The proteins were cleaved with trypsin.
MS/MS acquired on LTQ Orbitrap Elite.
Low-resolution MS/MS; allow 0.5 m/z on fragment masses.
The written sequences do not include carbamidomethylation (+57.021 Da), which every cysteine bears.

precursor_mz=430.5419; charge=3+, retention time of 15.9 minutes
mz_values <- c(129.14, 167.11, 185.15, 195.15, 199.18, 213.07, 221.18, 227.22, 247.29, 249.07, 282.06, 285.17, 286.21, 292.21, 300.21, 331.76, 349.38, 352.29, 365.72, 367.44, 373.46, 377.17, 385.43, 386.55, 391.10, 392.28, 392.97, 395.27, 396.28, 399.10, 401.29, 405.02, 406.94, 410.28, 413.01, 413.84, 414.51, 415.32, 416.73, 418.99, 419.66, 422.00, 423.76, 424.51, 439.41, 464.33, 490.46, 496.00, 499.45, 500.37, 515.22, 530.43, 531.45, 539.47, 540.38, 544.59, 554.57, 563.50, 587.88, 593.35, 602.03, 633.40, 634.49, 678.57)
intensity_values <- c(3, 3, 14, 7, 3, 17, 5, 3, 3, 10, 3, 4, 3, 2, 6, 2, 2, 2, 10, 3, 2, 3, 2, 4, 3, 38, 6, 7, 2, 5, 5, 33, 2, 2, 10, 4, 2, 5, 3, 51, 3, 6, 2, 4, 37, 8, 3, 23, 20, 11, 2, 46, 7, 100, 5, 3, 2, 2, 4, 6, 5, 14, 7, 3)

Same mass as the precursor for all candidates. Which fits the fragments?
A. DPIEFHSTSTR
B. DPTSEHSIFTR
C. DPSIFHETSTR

Candidate C: DPSIFHETSTR. The counts of b and y ions that match are 6 for A, 6 for B and 11 for C.

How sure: 99%
Annotated peaks:
185.15 → a2
195.15 → b2-H2O
213.07 → b2
300.21 → b3
365.72 → y6++
392.28 → y10+++
395.27 → b4-H2O
396.28 → b4-H2O 13C
405.02 → b7-H2O++
439.41 → y7++
464.33 → y4
496.00 → y8++
530.43 → y9-H2O++
539.47 → y9++
587.88 → y10++
593.35 → y5